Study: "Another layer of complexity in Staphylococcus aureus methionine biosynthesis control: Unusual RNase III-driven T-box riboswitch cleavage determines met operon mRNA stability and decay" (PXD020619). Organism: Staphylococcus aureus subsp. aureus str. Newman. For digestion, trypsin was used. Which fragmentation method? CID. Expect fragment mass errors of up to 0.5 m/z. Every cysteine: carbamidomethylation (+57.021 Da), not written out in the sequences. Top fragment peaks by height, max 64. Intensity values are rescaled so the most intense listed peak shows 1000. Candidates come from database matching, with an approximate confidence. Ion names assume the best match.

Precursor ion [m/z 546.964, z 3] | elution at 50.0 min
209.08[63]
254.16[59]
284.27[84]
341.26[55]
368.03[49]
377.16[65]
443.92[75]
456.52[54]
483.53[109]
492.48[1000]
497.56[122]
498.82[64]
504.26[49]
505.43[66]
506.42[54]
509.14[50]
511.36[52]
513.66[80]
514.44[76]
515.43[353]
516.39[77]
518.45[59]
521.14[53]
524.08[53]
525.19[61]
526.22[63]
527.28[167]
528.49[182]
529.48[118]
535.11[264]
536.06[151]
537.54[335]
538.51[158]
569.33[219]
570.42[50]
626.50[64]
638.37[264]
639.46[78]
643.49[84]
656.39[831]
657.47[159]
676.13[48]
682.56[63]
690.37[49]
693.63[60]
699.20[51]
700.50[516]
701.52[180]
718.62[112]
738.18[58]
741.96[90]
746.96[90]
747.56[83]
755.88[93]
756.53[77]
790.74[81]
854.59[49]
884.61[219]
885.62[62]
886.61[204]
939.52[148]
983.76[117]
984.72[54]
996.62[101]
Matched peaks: y5 at 515.43; y6 +K at 643.49; y7 +G at 700.50; y8 +W at 886.61; y8(2+) at 443.92; y9 +P at 983.76; y9(2+) at 492.48; y13(2+) at 693.63; y14(2+) +P at 741.96; b2 +RP at 254.16; b3 +S at 341.26; b5 +PM at 569.33; b6 +S at 656.39; b8 +PW at 939.52; b9 +G at 996.62; b9(2+) at 498.82; b13(2+) at 718.62; b14(2+) +G at 746.96; y6-17 at 626.50; y9-18(2+) at 483.53; b6-18 at 638.37; y5 isotope at 516.39; b5 isotope at 570.42; b6 isotope at 657.47; y7 isotope at 701.52; y9 isotope at 984.72
Likeliest peptide: RPSPMSPWGKPTLGK, probability 99%
Theoretical neutral mass: 1637.8712 Da
Matched intensity: 59%
Bond coverage: 11 of 14
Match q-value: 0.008
Taxon: Staphylococcus aureus
Neutral mass: 1637.870 Da
Peptide ends: one end was not made by the enzyme
Residues whose order the peaks leave open: P4-M5, P11-L13